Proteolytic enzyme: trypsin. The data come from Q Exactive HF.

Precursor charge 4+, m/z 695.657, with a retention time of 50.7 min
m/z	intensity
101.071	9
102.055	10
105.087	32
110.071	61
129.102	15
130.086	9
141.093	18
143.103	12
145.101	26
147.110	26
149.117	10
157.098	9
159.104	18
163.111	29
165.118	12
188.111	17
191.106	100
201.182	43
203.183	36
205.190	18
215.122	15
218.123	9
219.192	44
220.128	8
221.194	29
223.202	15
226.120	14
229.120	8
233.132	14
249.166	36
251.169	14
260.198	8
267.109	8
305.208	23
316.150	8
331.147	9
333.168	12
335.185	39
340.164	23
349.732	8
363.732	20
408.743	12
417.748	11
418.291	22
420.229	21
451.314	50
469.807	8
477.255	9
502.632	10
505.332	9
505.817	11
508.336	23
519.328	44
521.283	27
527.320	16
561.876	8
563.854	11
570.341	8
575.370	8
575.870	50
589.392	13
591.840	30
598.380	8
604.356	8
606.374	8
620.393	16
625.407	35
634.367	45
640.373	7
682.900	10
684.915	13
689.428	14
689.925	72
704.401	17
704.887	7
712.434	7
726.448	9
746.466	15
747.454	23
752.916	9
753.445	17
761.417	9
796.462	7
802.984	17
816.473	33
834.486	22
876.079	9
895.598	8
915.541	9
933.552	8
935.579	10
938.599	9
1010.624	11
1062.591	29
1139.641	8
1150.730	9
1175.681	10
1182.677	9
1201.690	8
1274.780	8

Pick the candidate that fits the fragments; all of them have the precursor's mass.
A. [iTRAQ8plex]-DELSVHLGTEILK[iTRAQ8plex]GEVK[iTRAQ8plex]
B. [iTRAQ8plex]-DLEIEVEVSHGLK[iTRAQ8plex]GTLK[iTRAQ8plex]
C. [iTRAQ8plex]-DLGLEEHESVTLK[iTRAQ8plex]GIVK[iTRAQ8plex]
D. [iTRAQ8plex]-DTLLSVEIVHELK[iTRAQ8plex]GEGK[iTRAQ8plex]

Answer: D
Matched b and y ion counts: 1 for A, 1 for B, 1 for C and 15 for D.

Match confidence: 0.99
Identified fragments:
| m/z | ion |
|---|---|
| 451.314 | y1 |
| 508.336 | y2 |
| 563.854 | y5^2 |
| 620.393 | y6^2 |
| 684.915 | y7^2 |
| 753.445 | y8^2 |
| 502.632 | y8^3 |
| 802.984 | y9^2 |
| 521.283 | b2 |
| 634.367 | b3 |
| 747.454 | b4 |
| 834.486 | b5 |
| 933.552 | b6 |
| 1062.591 | b7 |
| 1175.681 | b8 |
| 816.473 | b5-H2O |
| 915.541 | b6-H2O |
| 606.374 | a3 |
| 316.150 | internal-SVE |
| 102.055 | immonium E |
| 110.071 | immonium H |
| 305.208 | whole tag |